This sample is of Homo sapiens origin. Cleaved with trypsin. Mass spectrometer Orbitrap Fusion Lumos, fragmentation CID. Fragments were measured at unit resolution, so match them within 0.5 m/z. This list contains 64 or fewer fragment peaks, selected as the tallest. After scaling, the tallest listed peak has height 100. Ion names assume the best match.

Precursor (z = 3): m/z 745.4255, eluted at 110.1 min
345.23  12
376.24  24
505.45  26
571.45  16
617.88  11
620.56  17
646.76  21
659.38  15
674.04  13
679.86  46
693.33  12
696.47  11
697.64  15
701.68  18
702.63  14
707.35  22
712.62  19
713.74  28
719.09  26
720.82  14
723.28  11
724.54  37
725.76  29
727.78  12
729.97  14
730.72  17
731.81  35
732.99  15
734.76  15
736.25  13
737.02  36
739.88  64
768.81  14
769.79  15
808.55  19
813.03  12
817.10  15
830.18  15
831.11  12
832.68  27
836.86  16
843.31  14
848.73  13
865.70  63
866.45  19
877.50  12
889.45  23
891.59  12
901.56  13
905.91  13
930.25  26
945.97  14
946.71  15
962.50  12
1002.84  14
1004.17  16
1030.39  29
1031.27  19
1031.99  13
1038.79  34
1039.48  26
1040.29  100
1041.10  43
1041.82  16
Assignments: 376.24: y1 +K(tmt) | 505.45: y2 +E | 877.50: y5 +QED | 617.88: y6^2 +K(tmt) | 832.68: y10^2 | 345.23: b1 +(tmt)-D | 571.45: b3 +IL | 679.86: b8^2 | 865.70: b11^2 +QED | 930.25: b12^2 +E
Best match: (tmt)-DILMQIGK(tmt)QEDEK(tmt)
Match confidence: confident
Chemical formula: C89[13C]12H171N20[15N]3O30S
Monoisotopic mass: 2233.2597 Da
Precursor error: -2.2 ppm
Share of listed intensity explained: 19%
Cleavages seen: 6 of 12
From protein: Dimethyladenosine transferase 2, mitochondrial (TFB2M, Q9H5Q4)
Residues: 349-361
Organism: Homo sapiens
Measured neutral mass: 2233.255 Da
Residues whose order the peaks leave open: M4-G7, Q9-D11